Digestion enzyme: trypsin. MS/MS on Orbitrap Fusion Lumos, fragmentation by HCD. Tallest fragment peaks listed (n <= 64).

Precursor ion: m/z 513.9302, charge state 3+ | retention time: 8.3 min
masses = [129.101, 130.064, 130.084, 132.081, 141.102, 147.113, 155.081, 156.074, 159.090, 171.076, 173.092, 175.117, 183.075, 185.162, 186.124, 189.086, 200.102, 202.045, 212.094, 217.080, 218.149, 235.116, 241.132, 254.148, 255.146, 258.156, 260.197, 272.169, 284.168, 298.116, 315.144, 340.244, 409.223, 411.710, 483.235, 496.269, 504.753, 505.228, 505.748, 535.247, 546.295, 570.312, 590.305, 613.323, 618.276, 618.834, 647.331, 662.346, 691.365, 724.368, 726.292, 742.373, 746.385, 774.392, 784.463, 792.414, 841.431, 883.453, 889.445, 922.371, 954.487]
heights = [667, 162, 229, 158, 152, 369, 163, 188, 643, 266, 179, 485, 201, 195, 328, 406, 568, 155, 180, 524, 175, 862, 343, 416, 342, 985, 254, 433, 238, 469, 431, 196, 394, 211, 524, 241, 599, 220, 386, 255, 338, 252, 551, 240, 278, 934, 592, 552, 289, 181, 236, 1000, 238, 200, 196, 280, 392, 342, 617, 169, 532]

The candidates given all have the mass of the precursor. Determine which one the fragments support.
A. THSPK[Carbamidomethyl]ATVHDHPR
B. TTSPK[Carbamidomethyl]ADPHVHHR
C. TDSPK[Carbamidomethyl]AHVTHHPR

(C)
Series b and y, matched ions: 3 for A, 1 for B and 11 for C.

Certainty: 0.90
Peaks accounted for:
mz,ion
175.12,y_1
272.17,y_2
409.22,y_3
546.30,y_4
647.33,y_5
746.39,y_6
883.45,y_7
954.49,y_8
570.31,y_9(2+)
618.83,y_10(2+)
662.35,y_11(2+)
217.08,b_2
255.15,y_2-17
189.09,a_2